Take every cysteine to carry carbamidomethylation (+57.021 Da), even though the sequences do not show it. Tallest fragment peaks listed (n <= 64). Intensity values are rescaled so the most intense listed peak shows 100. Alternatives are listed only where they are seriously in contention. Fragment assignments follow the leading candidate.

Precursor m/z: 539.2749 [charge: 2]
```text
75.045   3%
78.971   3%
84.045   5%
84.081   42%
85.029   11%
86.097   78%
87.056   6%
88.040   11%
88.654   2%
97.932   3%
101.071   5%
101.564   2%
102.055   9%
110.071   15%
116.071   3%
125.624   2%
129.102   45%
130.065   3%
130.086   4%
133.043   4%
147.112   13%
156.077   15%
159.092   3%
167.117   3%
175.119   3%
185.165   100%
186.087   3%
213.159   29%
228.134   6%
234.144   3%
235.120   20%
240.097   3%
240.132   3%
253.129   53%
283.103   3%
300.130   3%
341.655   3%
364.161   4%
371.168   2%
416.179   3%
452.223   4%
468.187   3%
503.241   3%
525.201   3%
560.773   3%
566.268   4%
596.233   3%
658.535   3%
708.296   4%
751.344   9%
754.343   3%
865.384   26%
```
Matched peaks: {"imm. Q-NH3": 84.045, "imm. L/I": 86.097, "imm. N": 87.056, "imm. Q": 101.071, "imm. H": 110.071, "y1": 156.077, "a2": 185.165, "internal-GQ": 186.087, "b2": 213.159, "internal-IN": 228.134, "y2-H2O": 235.120, "y2": 253.129, "internal-NGQ": 300.130, "y3-NH3": 364.161, "internal-GQNA": 371.168, "y4": 452.223, "y5": 566.268, "y7": 751.344, "y8": 865.384}
Peptide: VINGQNAQPH
Posterior probability: 99%
Chemical formula: C45H72N16O15; Bond coverage: 6 of 9; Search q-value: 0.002; Source protein: Peptidase S1 domain-containing protein (NEMVEDRAFT_v1g124772, A7SNF5); Location: 17-26; Measured neutral mass: 1076.535 Da; Specificity: one end was not made by the enzyme

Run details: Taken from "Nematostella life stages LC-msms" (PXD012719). Origin (species): Nematostella vectensis. The sample was digested using trypsin. Mass spectrometer: Q Exactive. Processing: isotope clusters collapsed and converted to charge 1; other peaks left as measured.